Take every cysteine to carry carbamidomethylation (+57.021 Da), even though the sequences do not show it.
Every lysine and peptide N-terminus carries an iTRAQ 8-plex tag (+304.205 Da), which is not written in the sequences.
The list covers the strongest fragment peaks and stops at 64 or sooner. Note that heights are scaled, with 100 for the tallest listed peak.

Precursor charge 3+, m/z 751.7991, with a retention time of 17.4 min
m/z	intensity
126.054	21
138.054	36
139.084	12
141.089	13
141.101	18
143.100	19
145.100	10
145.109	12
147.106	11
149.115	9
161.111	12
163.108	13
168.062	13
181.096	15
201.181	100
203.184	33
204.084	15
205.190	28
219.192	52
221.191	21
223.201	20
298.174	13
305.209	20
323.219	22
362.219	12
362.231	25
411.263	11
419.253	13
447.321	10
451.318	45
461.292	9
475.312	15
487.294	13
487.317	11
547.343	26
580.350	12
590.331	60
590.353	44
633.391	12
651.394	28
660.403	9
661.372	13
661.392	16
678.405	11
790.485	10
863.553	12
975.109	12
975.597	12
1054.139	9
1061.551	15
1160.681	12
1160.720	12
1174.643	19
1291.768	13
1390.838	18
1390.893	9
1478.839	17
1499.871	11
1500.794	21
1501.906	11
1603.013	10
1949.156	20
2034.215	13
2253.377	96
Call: GLDAKPTVLVAEK
Reliability: very strong
Precursor mass error: -5.2 ppm
Cleavages seen: 10 of 12
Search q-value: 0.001
Precursor neutral mass: 2252.375 Da
Peptide ends: one end was not made by the enzyme
What each peak is:
- y1+, 451.318
- y2+, 580.350
- y3+, 651.394
- y5+, 863.553
- y8+, 1160.720
- b1+, 362.231
- b2+, 475.312
- b3+, 590.353
- b4+, 661.392
- b5++, 547.343
- b7+, 1291.768
- b8+, 1390.838
- b10+, 1603.013
- y3-H2O+, 633.391
- a2+, 447.321
- precursor+, 2253.377
- int(PTV), 298.174
- cleaved tag, 305.209

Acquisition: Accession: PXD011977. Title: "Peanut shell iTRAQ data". Source organism: Arachis hypogaea. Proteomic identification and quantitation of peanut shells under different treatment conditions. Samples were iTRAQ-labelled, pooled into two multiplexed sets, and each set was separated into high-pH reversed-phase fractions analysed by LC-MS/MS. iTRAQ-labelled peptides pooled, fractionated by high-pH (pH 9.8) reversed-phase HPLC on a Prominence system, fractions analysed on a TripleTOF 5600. Conditions of this sample: run type: fraction series; material: shell; extract: high-pH reversed-phase peptide fraction; itraq channels: mixed treatment conditions. Digest: trypsin. The spectra were recorded on TripleTOF 5600.